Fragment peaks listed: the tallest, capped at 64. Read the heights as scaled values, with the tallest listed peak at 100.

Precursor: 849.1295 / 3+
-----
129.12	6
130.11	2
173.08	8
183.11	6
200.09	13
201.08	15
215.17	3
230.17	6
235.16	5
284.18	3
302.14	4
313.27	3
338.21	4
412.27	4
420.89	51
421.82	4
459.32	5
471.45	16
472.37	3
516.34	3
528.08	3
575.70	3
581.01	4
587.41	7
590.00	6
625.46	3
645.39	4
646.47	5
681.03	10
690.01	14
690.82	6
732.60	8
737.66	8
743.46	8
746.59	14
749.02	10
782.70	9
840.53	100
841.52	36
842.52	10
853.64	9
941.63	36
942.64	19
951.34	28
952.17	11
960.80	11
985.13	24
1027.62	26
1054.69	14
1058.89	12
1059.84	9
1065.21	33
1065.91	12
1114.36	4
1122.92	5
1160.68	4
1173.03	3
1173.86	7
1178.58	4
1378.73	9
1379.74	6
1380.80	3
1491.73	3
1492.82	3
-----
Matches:
- AETQSQPHVLSAELLTPGVQGVRK	very strong, 99%
Elemental formula: C110H185N33O36; Mass error: +0.3 ppm; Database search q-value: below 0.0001; Precursor neutral mass: 2544.367 Da; Residues whose order the peaks leave open: A1-E2, S5-Q6, P7-S11, G18-V19, G21-K24
Ions assigned:
-----
129.12	6 y1-H2O
130.11	2 ?
173.08	8 a2
183.11	6 b2-H2O
200.09	13 ?
201.08	15 b2
215.17	3 ?
230.17	6 y4 2+
235.16	5 ?
284.18	3 b3-H2O
302.14	4 b3
313.27	3 ?
338.21	4 ?
412.27	4 b4-H2O
420.89	51 y8 2+
421.82	4 ?
459.32	5 y4
471.45	16 y9 2+
472.37	3 ?
516.34	3 ?
528.08	3 y10 2+
575.70	3 ?
581.01	4 ?
587.41	7 y5
590.00	6 b11 2+
625.46	3 b12 2+
645.39	4 b6
646.47	5 ?
681.03	10 b13-H2O 2+
690.01	14 b13 2+
690.82	6 ?
732.60	8 ?
737.66	8 ?
743.46	8 y7
746.59	14 b14 2+
749.02	10 y21 3+
782.70	9 y22 3+
840.53	100 y8
841.52	36 y8 isotope
842.52	10 ?
853.64	9 b16 2+
941.63	36 y9
942.64	19 y9 isotope
951.34	28 y18 2+
952.17	11 ?
960.80	11 ?
985.13	24 ?
1027.62	26 ?
1054.69	14 y10
1058.89	12 y20 2+
1059.84	9 ?
1065.21	33 ?
1065.91	12 ?
1114.36	4 ?
1122.92	5 y21 2+
1160.68	4 b11-H2O
1173.03	3 ?
1173.86	7 ?
1178.58	4 b11
1378.73	9 b13
1379.74	6 b13 isotope
1380.80	3 ?
1491.73	3 b14
1492.82	3 b14 isotope
-----

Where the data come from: The biological material was derived from Mus musculus. Sample details: strain: TX1072 female embryonic stem cell line or derived clone; material: embryonic stem cell nuclear extract; extract: anti-FLAG immunoprecipitation, on-bead digest. Digest: trypsin. MS2 spectra: HCD, acquired on Orbitrap Fusion. Fragment m/z values are accurate only to about 0.5.